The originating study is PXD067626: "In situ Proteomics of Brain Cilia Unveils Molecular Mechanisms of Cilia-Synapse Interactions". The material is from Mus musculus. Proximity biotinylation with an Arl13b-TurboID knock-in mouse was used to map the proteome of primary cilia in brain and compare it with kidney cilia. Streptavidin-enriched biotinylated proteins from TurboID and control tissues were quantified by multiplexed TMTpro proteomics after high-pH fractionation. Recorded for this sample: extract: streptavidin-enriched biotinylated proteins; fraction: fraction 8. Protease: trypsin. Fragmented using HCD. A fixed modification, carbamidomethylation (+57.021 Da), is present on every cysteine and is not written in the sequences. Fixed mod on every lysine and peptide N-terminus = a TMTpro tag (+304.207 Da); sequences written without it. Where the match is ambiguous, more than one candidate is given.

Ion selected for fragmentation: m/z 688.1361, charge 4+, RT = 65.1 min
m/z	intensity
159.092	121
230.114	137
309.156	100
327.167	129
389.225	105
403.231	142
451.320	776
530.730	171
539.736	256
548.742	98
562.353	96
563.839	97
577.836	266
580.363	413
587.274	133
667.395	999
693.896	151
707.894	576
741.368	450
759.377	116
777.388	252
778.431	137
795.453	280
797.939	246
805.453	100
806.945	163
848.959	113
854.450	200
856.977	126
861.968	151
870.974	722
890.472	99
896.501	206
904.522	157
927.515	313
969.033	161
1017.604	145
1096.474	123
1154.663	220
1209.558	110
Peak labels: 451.320 y1, 580.363 y2, 667.395 y3, 795.453 y4, 896.501 y5, 805.453 b4, 403.231 b4^2, 904.522 b5, 1017.604 b6, 1154.663 b7, 577.836 b7^2, 707.894 b9^2, 806.945 b11^2, 870.974 b12^2, 927.515 b13^2, 562.353 y2-H2O, 778.431 y4-NH3, 389.225 y4-H2O^2, 797.939 b11-H2O^2, 861.968 b12-H2O^2, 969.033 b14-H2O^2, 230.114 int. TQ, 309.156 int. PTQ-H2O, 327.167 int. PTQ
Best match: VYTHVLHPYPTQITQSEK [99%]
Modified residues: only the fixed ones | Molecular formula: C114[13C]14H199N27[15N]4O35 | Cleavages seen: 12 of 17 | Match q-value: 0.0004 | Protein match: Dolichyl-diphosphooligosaccharide--protein glycosyltransferase subunit 1 (Rpn1, Q91YQ5) | Taxon: Mus musculus | Cleavage: one end was not made by the enzyme